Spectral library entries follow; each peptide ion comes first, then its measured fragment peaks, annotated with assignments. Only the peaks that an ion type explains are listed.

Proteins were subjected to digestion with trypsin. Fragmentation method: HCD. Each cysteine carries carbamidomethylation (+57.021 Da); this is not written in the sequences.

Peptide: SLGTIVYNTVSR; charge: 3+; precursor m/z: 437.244
112.09 56 imm R-NH3
136.08 778 imm Y
158.09 97 y1-NH3
159.08 56 int. GT
173.13 999 a2
175.12 427 y1
185.16 75 int. IV-CO
187.14 86 int. TI-CO
201.12 247 b2
213.16 42 int. IV
215.14 98 int. TI
245.12 79 y2-NH3
254.15 218 int. LGT-H2O
258.15 43 b3
262.15 167 y2
272.16 88 int. LGT
278.11 43 int. YN
341.18 145 b4-H2O
359.19 58 b4
361.22 204 y3
454.27 97 b5-H2O
462.27 227 y4
558.30 96 y5-H2O
559.29 113 y5-NH3
576.31 255 y5
721.36 142 y6-H2O
722.35 144 y6-NH3
739.37 188 y6
820.43 68 y7-H2O
821.42 58 y7-NH3
838.44 80 y7
Reliability: firm

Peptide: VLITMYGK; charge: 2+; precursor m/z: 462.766
72.08 679 imm V
74.06 113 imm T
84.08 72 imm K-NH3
86.10 999 imm L/I
104.05 100 imm M
129.10 98 y1-H2O
130.09 60 y1-NH3
136.08 292 imm Y
147.11 101 y1
185.17 500 a2
186.12 27 y2-H2O
187.14 142 int. IT-CO
197.13 124 int. IT-H2O
199.18 42 int. LI-CO
204.13 125 y2
205.10 24 int. TM-CO
213.16 210 b2
215.14 70 int. IT
227.18 19 int. LI
233.10 38 int. TM
328.17 66 int. ITM-H2O
346.18 24 int. ITM
367.20 191 y3
498.24 69 y4
599.29 154 y5
712.37 183 y6
825.46 40 y7
Reliability: firm

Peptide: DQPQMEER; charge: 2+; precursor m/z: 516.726
84.05 72 imm E-H2O
88.04 293 a1
101.07 32 imm Q
104.05 17 imm M
112.09 16 imm R-NH3
158.09 22 y1-NH3
175.12 180 y1
198.12 61 int. QP-CO
216.10 40 a2
226.08 105 b2-H2O
226.12 245 int. QP
227.07 219 b2-NH3
244.09 319 b2
287.13 27 y2-NH3
304.16 189 y2
357.16 33 int. PQM
386.67 117 y6-NH3++
395.18 433 y6++
415.19 26 y3-H2O
433.21 101 y3
450.21 18 y7-H2O++
486.20 38 int. PQME
547.22 19 y4-NH3
564.24 306 y4
674.29 43 y5-H2O
675.28 98 y5-NH3
692.30 199 y5
771.35 12 y6-H2O
772.33 39 y6-NH3
789.36 999 y6
900.38 13 y7-NH3
Reliability: firm

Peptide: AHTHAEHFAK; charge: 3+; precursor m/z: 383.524
84.05 60 imm E-H2O
84.08 510 imm K-NH3
102.06 71 imm E
110.07 999 imm H
120.08 463 imm F
129.10 391 y1-H2O
130.09 327 y1-NH3
147.11 195 y1
181.11 98 a2
209.10 260 b2
218.15 80 y2
221.10 60 int. HT-H2O
239.11 116 int. HT
249.10 67 int. EH-H2O
251.64 39 y4++
257.14 32 int. HF-CO
267.11 46 int. EH
285.14 83 int. HF
292.14 46 b3-H2O
310.15 117 b3
320.14 53 int. HAE-H2O
338.15 89 int. HAE
359.84 47 y9+++
365.22 81 y3
392.68 80 b7++
439.19 39 int. THAE
447.21 41 b4
457.21 50 b8-H2O++
466.21 34 b8++
470.74 61 y8++
485.22 34 int. AEHF
502.27 39 y4
702.36 58 y6
Reliability: firm